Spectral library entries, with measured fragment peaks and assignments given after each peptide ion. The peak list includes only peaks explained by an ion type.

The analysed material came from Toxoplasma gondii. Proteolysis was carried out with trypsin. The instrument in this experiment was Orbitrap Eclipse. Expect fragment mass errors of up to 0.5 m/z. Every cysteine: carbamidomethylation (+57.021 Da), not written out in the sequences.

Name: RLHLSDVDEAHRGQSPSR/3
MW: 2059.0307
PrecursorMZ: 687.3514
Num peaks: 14
446.22 6 y4
498.36 23 y9^2
563.03 100 y10^2
574.27 7 y5
631.43 8 y6
669.66 64 y12^2
722.49 24 b6
723.57 10 b6+i
793.46 24 a7
936.61 33 b8
937.65 16 b8+i
952.77 20 y17^2
995.63 7 y9
1136.74 6 b10
Probability: 99%

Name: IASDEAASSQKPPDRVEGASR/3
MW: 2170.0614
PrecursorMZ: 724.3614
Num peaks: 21
157.17 26 a2 or y1-18
175.13 19 y1
185.15 29 b2
272.16 15 b3
390.24 12 y4
516.37 12 b5
542.54 62 y10^2
593.40 11 b12^2
606.67 15 y11^2
634.26 14 y18^3
663.34 72 y19^3
670.57 17 y12^2
687.03 56 y20^3
714.21 31 y13^2
757.72 69 y14^2
793.26 82 y15^2
828.75 76 y16^2
893.20 47 y17^2
950.84 33 y18^2
994.37 100 y19^2
1029.90 46 y20^2
Probability: 99%